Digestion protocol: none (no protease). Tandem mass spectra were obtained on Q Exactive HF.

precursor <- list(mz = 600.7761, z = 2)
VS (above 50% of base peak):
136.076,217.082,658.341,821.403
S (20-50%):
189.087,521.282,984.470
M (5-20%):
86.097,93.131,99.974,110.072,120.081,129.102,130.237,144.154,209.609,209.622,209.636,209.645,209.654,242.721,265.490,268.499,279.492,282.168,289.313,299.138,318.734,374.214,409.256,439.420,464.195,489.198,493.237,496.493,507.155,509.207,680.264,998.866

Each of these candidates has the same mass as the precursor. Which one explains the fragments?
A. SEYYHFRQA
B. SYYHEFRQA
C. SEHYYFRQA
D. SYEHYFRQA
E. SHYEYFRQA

A (SEYYHFRQA). The counts of b and y ions that match are 7 for A, 3 for B, 5 for C, 4 for D and 3 for E.

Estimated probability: 99%
Fragment assignments: imm(H) = 110.07, imm(F) = 120.08, imm(Y) = 136.08, a2 = 189.09, b2 = 217.08, y3 = 374.21, internal YYH = 464.20, y4 = 521.28, y5 = 658.34, b5 = 680.26, y6 = 821.40, y7 = 984.47